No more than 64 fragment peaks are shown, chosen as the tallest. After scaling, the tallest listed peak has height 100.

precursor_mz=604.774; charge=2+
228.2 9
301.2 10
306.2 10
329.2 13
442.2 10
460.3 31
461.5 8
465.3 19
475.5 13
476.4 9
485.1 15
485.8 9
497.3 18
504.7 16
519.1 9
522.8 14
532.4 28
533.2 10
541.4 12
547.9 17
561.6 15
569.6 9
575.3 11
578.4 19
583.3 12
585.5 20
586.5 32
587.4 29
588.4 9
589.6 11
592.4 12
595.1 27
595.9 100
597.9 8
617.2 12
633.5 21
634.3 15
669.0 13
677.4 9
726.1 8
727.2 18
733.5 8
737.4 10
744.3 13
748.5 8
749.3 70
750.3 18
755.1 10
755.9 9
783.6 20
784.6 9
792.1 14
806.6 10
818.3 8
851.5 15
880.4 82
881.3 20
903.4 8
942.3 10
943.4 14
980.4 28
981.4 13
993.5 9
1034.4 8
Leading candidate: GSALMDDNVMR
Assignment confidence: very high, 99%
PTMs: none; Molecular formula: C47H81N15O18S2; Calculated monoisotopic mass: 1207.5325 Da; Intensity explained: 39%; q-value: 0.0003; Precursor neutral mass: 1207.533 Da; Residues the ladder does not order: G1-A3, N8-V9
Assignments:
- 301.2: a4
- 306.2: y2
- 329.2: b4
- 442.2: b5-H2O
- 460.3: b5
- 461.5: b5 M+1
- 497.3: y8²⁺
- 519.1: y4
- 575.3: b6
- 595.9: parent-H2O²⁺
- 749.3: y6
- 750.3: y6 M+1
- 880.4: y7
- 881.3: y7 M+1
- 903.4: b9
- 993.5: y8
- 1034.4: b10

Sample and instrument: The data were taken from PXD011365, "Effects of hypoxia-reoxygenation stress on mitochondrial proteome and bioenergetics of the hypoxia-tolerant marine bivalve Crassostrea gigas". The sample under study is from Magallana gigas. Recorded for this sample: material: gill mitochondria; extract: phosphoprotein-enriched mitochondrial proteins. The protease here was trypsin. Fragment masses are of low resolution, good to about 0.5 m/z.